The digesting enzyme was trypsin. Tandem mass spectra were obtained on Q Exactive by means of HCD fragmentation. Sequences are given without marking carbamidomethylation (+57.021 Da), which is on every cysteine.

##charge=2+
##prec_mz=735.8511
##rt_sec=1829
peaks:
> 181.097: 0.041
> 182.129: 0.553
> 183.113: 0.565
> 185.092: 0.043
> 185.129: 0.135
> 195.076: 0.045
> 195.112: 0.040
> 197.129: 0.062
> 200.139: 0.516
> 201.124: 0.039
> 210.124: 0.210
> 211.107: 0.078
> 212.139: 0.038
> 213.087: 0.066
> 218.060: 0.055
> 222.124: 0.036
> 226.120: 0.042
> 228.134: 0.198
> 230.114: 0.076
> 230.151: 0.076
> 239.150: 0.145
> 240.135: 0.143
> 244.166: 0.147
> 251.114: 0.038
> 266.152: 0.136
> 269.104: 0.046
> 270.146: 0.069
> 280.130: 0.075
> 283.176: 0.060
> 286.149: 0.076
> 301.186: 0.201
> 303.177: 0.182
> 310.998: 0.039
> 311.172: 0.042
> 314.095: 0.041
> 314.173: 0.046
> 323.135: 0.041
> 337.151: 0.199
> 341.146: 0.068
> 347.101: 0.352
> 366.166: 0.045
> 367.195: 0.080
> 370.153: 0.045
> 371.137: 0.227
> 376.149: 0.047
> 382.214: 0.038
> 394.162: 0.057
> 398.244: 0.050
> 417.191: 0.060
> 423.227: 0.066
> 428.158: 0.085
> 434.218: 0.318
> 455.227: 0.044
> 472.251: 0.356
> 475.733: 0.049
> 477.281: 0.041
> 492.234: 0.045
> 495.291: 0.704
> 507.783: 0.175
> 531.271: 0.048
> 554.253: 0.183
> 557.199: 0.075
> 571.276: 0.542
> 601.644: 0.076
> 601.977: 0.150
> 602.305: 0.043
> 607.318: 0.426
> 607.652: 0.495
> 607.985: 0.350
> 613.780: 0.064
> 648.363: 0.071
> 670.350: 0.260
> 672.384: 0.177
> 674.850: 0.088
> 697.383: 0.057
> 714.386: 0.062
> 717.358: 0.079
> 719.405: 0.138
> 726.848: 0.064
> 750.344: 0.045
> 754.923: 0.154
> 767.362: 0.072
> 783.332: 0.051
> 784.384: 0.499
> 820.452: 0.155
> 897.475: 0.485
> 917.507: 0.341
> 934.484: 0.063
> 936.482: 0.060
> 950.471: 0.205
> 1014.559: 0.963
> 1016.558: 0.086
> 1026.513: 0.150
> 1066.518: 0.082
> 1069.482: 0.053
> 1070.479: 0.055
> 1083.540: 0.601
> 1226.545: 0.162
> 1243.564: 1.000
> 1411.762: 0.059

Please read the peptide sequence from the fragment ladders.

Converting the precursor at m/z 735.8511 (2+) to neutral mass gives 1469.688 Da.

The y ladder begins at 19.018 (water plus a proton) and is read from the C-terminus:
y2 303.177: +284.159 = a gap, perhaps Q + R
y3 434.218: +131.041 = M
y4 571.276: +137.058 = H
y5 670.350: +99.074 = V
y6 784.384: +114.034 = N
y7 897.475: +113.091 = L/I
y8 1026.513: +129.038 = E
y9 1083.540: +57.027 = G
y10 1243.564: +160.024 = C(+57.02)
Gap between the last y ion and the whole peptide (MH+): 227.13 = a gap, perhaps A + R, or L/I + N, or Q + V

These singly charged ions give only part of the sequence: [227.13 Da]CGELNVHM[284.159 Da]. L = Leu or Ile.

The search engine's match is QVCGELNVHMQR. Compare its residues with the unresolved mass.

Gap 227.13 -> QV (227.127)
Gap 284.159 -> QR (284.160)
The peptide's calculated mass is 1469.687 Da.

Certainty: 0.99
Annotation: y10 = 1243.564, y9 = 1083.540, y4 = 571.276, a2 = 200.139, y6 = 784.384, y7 = 897.475, int. CGE = 347.101, y3 = 434.218, y5 = 670.350, b3-NH3 = 371.137, b2-H2O = 210.124, b2 = 228.134, y4-NH3 = 554.253, y2 = 303.177, y10-NH3 = 1226.545, y8 = 1026.513, b4-NH3 = 428.158, y9-NH3 = 1066.518, b2-NH3 = 211.107, y2-NH3 = 286.149, b5-NH3 = 557.199, y6-NH3 = 767.362, p-H2O++ = 726.848, y3-NH3 = 417.191, b3-H2O = 370.153